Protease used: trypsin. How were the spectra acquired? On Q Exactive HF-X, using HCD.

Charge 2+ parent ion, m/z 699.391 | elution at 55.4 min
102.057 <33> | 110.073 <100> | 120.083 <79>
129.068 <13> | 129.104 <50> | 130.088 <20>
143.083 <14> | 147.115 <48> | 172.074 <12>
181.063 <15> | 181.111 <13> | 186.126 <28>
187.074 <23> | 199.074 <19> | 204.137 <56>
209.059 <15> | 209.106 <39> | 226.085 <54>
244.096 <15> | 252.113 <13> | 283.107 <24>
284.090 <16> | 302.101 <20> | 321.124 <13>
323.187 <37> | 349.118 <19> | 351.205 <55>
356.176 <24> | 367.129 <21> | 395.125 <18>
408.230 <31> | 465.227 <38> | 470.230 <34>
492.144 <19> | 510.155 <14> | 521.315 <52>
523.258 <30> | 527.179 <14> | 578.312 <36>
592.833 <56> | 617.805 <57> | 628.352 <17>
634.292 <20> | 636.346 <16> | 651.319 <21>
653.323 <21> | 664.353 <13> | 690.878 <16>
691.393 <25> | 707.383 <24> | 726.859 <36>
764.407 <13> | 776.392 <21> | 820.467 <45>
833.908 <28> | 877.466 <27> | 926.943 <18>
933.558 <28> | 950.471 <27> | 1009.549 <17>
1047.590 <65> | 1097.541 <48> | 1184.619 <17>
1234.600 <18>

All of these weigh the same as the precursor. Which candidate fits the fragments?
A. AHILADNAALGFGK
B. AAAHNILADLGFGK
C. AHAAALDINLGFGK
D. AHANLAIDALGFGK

B
Counting the matched b and y ions gives 7 for A, 17 for B, 8 for C and 11 for D.

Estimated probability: 0.99
Fragment ions: y1 = 147.115, y2 = 204.137, y3 = 351.205, y4 = 408.230, y5 = 521.315, y6 = 636.346, y7 = 707.383, y8 = 820.467, y9 = 933.558, y10 = 1047.590, y11²⁺ = 592.833, y12²⁺ = 628.352, b2 = 143.083, b5 = 465.227, b6 = 578.312, b7 = 691.393, b9 = 877.466, y1-H2O = 129.104, y1-NH3 = 130.088, a3 = 186.126, parent-NH3²⁺ = 690.878, int(AH-CO) = 181.111, int(AD) = 187.074, int(AH) = 209.106, int(HN) = 252.113, Imm-H = 110.073, Imm-F = 120.083